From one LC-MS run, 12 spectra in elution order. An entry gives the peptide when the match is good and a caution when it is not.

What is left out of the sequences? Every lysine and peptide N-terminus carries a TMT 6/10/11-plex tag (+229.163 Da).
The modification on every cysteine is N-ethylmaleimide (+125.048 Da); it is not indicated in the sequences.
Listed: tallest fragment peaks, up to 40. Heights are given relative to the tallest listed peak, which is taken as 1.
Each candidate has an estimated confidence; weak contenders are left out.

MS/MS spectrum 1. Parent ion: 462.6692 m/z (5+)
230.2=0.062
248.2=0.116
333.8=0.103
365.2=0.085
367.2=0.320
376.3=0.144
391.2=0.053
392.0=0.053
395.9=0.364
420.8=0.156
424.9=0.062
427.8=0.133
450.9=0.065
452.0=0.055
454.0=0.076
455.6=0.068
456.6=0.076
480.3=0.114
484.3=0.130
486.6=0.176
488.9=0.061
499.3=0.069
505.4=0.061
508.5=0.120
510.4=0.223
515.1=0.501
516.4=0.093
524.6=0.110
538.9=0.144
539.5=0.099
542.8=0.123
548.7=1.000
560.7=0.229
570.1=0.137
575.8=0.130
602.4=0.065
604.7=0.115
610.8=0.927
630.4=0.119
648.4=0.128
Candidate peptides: unidentified

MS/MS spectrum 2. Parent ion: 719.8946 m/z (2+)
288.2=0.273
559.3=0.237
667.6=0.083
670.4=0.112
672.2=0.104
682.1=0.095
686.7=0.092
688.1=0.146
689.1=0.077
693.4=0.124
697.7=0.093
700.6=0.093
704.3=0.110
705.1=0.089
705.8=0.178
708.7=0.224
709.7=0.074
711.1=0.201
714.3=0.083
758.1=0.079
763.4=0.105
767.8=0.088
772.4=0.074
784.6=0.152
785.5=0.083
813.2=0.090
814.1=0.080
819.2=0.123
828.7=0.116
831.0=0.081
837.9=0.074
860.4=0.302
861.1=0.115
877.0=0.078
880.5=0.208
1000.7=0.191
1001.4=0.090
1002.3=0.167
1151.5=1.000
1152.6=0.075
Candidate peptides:
  TLDLSYNDIR 0.35
  another sequence or form 0.65
Peak identities: {"288.2": "y2+", "559.3": "b3+", "711.1": "p-H2O++", "880.5": "y7+", "1151.5": "b8+", "1152.6": "b8+ 13C"}

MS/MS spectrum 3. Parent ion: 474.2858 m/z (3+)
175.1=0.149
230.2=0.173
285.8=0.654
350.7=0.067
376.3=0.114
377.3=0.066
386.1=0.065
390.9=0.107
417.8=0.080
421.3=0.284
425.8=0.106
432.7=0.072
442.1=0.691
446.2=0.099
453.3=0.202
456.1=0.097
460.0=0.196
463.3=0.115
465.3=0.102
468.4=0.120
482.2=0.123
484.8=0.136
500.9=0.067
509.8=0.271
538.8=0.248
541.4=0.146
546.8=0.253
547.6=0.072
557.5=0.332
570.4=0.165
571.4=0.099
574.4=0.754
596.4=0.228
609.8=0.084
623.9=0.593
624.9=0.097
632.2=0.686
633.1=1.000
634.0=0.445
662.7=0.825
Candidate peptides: unassigned

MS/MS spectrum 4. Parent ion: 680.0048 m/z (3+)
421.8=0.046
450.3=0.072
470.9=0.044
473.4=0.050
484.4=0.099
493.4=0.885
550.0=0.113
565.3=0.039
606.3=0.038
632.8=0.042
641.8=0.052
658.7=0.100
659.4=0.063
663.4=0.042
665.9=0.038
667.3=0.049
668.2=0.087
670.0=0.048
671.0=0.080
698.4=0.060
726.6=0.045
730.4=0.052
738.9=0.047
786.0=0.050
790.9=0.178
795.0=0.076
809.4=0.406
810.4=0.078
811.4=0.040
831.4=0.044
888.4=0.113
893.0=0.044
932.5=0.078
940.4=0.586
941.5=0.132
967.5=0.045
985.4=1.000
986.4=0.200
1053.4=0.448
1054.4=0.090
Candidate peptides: no confident match

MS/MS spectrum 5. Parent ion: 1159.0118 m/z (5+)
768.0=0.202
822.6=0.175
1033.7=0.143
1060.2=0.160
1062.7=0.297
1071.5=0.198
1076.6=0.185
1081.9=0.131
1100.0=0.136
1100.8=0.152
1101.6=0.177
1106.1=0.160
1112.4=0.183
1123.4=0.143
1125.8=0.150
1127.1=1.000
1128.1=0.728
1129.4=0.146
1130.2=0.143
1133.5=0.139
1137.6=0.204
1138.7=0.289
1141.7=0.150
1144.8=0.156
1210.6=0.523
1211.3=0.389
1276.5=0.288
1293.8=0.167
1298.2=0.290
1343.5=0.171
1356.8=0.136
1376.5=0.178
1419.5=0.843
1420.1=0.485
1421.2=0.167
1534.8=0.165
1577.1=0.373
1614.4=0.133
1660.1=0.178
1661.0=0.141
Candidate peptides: unknown

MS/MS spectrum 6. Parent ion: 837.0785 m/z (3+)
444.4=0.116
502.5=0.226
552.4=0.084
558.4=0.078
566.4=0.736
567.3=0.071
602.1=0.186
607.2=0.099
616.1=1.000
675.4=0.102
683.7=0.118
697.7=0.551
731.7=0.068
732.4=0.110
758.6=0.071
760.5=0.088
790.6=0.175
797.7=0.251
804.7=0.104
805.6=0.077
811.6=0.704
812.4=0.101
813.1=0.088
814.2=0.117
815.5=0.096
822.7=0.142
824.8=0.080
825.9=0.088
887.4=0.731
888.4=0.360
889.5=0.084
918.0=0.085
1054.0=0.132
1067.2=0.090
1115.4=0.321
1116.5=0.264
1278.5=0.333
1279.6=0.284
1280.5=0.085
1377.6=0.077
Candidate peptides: no reliable match

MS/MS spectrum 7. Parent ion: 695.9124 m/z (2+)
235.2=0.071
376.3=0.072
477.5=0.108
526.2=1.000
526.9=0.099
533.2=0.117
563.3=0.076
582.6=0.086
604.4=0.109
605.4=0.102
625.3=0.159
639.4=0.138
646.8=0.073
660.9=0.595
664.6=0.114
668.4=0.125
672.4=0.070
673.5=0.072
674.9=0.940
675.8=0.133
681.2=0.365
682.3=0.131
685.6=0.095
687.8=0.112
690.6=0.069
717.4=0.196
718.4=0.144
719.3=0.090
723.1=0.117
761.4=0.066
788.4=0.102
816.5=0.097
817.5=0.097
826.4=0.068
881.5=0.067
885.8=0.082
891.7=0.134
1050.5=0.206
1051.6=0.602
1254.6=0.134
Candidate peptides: no reliable match

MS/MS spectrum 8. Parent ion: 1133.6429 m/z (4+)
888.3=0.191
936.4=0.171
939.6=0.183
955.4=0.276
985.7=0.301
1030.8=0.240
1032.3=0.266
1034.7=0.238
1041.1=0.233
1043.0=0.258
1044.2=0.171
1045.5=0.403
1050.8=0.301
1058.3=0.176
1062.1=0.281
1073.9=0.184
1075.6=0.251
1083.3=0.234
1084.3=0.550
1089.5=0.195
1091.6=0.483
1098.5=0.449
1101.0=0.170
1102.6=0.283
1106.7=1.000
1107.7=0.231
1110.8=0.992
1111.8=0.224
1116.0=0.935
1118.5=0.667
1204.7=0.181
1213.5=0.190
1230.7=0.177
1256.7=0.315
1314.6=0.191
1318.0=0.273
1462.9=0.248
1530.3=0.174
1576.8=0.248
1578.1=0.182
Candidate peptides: no confident match

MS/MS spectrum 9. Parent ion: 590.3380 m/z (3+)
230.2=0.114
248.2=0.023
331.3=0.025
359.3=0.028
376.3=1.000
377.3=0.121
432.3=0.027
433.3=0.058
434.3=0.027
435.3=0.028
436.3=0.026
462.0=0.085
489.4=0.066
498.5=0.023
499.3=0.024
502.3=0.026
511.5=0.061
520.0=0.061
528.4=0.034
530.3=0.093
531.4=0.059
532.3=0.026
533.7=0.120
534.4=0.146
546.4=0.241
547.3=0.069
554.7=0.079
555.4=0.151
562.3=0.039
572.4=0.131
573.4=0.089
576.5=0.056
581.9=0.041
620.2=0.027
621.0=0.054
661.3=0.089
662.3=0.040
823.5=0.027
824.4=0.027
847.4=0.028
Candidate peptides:
  M(+15.99)FDLAVDALATK 0.60
  another sequence or form 0.40
Peak identities: {"359.3": "y1-NH3+", "376.3": "y1+", "462.0": "b6++", "530.3": "y3-H2O+", "661.3": "y4+", "662.3": "y4+ 13C", "823.5": "b5+"}

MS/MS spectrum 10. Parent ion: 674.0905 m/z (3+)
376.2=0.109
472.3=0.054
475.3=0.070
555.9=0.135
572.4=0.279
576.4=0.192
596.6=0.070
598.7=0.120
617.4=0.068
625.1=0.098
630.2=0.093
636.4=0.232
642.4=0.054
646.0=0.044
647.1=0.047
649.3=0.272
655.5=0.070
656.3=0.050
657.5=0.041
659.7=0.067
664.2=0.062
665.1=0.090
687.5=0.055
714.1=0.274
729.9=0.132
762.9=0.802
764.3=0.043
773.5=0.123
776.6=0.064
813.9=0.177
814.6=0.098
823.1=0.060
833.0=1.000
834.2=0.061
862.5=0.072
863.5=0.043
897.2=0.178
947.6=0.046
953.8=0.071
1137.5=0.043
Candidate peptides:
  VLAFSLSPITSVTVK 0.85
  another sequence or form 0.15
Intensity explained: 21%
Backbone bonds with an ion: 5 of 14
Protein: Transmembrane protein 62 (Tmem62, Q8BXJ9)
Organism: Mus musculus
Residues the ladder does not order: V1-S7, P8-T10, S11-V12
Peak identities: {"376.2": "y1+", "475.3": "y2+", "576.4": "y3+", "630.2": "b10++", "642.4": "b4-H2O+", "714.1": "b12-H2O++", "773.5": "b13++", "813.9": "b14-H2O++", "823.1": "b14++", "947.6": "b7+"}

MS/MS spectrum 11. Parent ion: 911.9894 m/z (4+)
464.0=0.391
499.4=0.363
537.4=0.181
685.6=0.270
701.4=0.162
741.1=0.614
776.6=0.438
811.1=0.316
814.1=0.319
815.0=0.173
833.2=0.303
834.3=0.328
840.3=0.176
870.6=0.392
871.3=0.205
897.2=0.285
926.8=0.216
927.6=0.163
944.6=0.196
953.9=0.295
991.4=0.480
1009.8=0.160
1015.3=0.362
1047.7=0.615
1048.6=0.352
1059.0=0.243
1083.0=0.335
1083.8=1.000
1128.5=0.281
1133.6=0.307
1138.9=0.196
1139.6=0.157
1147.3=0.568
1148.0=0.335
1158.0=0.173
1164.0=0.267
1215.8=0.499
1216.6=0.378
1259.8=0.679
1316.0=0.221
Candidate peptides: none found

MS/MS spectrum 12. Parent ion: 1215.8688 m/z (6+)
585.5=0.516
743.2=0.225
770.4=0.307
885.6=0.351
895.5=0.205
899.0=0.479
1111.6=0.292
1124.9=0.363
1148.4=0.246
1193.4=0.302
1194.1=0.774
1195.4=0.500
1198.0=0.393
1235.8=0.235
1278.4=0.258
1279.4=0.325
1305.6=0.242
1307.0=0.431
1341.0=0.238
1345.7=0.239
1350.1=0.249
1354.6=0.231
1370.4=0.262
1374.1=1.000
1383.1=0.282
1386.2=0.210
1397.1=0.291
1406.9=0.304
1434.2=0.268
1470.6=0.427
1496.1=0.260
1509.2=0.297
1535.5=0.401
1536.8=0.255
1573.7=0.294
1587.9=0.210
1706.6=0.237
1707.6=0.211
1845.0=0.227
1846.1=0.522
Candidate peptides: no reliable match

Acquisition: The material is from Mus musculus. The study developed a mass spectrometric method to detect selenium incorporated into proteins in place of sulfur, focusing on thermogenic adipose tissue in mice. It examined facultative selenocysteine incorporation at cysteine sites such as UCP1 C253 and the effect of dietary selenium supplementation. The protease here was trypsin. Instrument: LTQ Orbitrap Velos, CID. Fragment masses are of low resolution, good to about 0.5 m/z.